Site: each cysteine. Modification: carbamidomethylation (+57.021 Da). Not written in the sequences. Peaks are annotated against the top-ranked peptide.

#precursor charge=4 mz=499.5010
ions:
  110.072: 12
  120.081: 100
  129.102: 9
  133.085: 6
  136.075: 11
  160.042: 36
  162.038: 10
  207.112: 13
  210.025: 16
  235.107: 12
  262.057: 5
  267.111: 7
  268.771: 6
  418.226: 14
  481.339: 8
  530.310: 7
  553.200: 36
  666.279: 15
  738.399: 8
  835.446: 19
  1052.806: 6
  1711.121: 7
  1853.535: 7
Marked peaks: 530.310 -> y4, 738.399 -> y6, 835.446 -> y7, 418.226 -> y7²⁺, 267.111 -> b2, 553.200 -> b5, 666.279 -> b6, 207.112 -> FS-CO internal, 235.107 -> FS internal, 110.072 -> immonium H, 120.081 -> immonium F
Best match: HEGNDIIFSFPAHQLNR
Confidence in the match: highly likely
Alternatives: none
Modifications: none
Formula: C89H131N27O26
Monoisotopic mass: 1993.9759 Da
Precursor mass error: -0.5 ppm

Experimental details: Peptides were generated by digestion with trypsin. What were the spectra measured on? Orbitrap Fusion. Note that fragments of known charge are reported as if singly charged.